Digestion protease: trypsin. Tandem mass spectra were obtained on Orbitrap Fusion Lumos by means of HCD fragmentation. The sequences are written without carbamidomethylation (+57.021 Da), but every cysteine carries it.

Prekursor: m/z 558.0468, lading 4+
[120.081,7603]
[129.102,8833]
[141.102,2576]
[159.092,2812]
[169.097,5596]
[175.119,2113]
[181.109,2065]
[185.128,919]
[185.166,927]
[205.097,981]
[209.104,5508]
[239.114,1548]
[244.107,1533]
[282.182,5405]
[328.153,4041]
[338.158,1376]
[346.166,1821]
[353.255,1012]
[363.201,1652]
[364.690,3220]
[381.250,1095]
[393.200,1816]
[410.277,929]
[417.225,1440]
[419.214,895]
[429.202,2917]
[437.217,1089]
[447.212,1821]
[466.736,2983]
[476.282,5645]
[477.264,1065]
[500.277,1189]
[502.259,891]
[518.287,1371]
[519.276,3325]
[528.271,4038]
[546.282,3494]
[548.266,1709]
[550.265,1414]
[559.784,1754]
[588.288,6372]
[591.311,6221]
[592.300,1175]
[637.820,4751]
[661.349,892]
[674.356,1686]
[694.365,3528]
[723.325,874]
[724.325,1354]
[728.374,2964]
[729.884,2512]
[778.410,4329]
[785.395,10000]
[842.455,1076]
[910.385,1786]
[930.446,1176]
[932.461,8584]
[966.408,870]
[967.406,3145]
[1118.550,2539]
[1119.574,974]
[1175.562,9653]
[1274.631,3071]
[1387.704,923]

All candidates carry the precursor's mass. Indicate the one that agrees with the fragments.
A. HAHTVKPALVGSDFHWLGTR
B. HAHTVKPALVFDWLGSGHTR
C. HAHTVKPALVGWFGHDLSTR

Candidate C: HAHTVKPALVGWFGHDLSTR. A count of matched b and y ions gives 18 for A, 16 for B and 27 for C.

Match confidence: very strong
Peak annotations: 175.119 [y1] | 363.201 [y3] | 476.282 [y4] | 591.311 [y5] | 728.374 [y6] | 364.690 [y6++] | 785.395 [y7] | 393.200 [y7++] | 932.461 [y8] | 466.736 [y8++] | 1118.550 [y9] | 559.784 [y9++] | 1175.562 [y10] | 588.288 [y10++] | 1274.631 [y11] | 637.820 [y11++] | 1387.704 [y12] | 694.365 [y12++] | 729.884 [y13++] | 778.410 [y14++] | 519.276 [y14+++] | 674.356 [y18+++] | 209.104 [b2] | 346.166 [b3] | 447.212 [b4] | 546.282 [b5] | 842.455 [b8] | 328.153 [b3-H2O] | 429.202 [b4-H2O] | 528.271 [b5-H2O] | 181.109 [a2] | 518.287 [a5] | 141.102 [int(PA-CO)] | 169.097 [int(PA)] | 185.128 [int(AL)] | 205.097 [int(FG)] | 239.114 [int(HT)] | 244.107 [int(GW)] | 282.182 [int(PAL)] | 381.250 [int(PALV)] | 410.277 [int(KPAL)] | 120.081 [F immonium] | 159.092 [W immonium]